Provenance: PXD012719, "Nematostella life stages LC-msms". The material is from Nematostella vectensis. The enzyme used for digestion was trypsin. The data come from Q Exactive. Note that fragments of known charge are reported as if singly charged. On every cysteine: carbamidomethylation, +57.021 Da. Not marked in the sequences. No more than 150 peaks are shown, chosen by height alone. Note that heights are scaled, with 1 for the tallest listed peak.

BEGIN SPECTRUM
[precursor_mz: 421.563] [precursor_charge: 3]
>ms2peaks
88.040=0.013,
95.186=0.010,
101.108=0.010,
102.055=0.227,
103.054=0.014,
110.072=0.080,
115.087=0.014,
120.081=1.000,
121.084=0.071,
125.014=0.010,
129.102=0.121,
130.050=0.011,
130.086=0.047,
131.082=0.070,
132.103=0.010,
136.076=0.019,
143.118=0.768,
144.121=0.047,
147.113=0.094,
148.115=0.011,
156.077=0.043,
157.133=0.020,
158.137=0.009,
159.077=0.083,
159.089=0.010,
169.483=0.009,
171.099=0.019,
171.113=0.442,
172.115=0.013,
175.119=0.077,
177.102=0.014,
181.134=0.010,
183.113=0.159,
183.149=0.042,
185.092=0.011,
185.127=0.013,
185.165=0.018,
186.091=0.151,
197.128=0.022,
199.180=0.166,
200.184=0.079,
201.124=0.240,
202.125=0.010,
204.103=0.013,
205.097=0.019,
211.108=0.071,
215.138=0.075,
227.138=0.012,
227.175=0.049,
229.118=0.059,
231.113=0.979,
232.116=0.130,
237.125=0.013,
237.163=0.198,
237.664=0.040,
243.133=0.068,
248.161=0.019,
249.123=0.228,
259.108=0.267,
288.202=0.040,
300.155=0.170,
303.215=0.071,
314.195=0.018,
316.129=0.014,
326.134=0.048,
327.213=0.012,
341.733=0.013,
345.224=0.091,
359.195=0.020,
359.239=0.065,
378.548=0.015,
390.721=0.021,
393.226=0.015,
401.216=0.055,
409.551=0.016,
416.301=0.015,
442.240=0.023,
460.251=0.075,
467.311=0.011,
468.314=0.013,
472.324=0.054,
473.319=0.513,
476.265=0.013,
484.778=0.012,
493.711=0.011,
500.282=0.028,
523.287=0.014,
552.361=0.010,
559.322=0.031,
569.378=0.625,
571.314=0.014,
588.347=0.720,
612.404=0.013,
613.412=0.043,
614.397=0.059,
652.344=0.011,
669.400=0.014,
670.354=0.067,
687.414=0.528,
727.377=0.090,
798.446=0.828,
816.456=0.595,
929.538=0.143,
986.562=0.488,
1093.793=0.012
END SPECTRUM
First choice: EFGLEVDGIRK [99%]
Calculated monoisotopic mass: 1261.6667 Da
Matched intensity: 68%
Bond coverage: 10 of 10
Protein: Neurexin-4 (NEMVEDRAFT_v1g240263, A7RRW5)
Protein's organism: Nematostella vectensis
Precursor neutral mass: 1261.667 Da
Residues the ladder does not order: none
Peak annotations: 147.113: y1, 303.215: y2, 416.301: y3, 473.319: y4, 237.163: y4++, 588.347: y5, 687.414: y6, 816.456: y7, 929.538: y8, 986.562: y9, 378.548: y10+++, 129.102: y1-H2O, 130.086: y1-NH3, 571.314: y5-NH3, 669.400: y6-H2O, 798.446: y7-H2O, 484.778: y9-H2O++, 259.108: b2-H2O, 316.129: b3-H2O, 102.055: a1, 249.123: a2, 143.118: internal GL-CO, 171.113: internal GL, 177.102: internal FG-CO, 201.124: internal EV-CO, 205.097: internal FG, 211.108: internal EV-H2O, 215.138: internal LE-CO, 229.118: internal EV, 243.133: internal LE, 300.155: internal GLE, 327.213: internal GIR, 442.240: internal DGIR, 88.040: imm(D), 101.108: imm(K), 120.081: imm(F), 121.084: imm(F) isotope, 144.121: internal GL-CO isotope, 148.115: y1 isotope, 172.115: internal GL isotope, 202.125: internal EV-CO isotope, 237.664: y4++ isotope